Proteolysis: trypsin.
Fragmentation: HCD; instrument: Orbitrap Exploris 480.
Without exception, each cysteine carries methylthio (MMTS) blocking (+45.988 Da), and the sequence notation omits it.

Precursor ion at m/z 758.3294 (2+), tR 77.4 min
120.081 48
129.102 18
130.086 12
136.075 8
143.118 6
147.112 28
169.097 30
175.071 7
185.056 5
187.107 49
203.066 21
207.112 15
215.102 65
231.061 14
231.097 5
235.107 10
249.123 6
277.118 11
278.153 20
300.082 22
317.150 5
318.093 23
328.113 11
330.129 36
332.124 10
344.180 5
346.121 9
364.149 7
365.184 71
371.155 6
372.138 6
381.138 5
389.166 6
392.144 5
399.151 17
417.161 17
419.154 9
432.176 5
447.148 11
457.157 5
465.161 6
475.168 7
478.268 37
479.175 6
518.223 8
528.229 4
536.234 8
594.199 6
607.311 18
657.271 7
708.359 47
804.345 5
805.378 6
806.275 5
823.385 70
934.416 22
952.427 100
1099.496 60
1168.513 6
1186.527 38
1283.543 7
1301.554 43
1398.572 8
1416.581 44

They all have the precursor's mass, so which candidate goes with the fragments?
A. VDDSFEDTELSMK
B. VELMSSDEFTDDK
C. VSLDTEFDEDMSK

(A)

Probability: 99%
Explained peaks:
  120.081 Imm-F
  129.102 y(1)-18
  130.086 y(1)-17
  147.112 y(1)
  175.071 internal DS-28
  185.056 internal DS-18
  187.107 a(2)
  203.066 internal DS
  207.112 internal SF-28
  215.102 b(2)
  231.061 internal DD
  231.097 internal TE
  235.107 internal SF
  249.123 internal FE-28
  277.118 internal FE
  278.153 y(2)
  300.082 internal DDS-18
  318.093 internal DDS
  328.113 internal EDT-18
  330.129 b(3)
  344.180 internal TEL
  346.121 internal EDT
  364.149 internal SFE
  365.184 y(3)
  389.166 a(4)
  392.144 internal FED
  399.151 b(4)-18
  417.161 b(4)
  465.161 internal DDSF
  475.168 internal EDTE
  478.268 y(4)
  479.175 internal DSFE
  607.311 y(5)
  708.359 y(6)
  805.378 y(7)-18
  823.385 y(7)
  934.416 y(8)-18
  952.427 y(8)
  1099.496 y(9)
  1168.513 y(10)-18
  1186.527 y(10)
  1283.543 y(11)-18
  1301.554 y(11)
  1398.572 y(12)-18
  1416.581 y(12)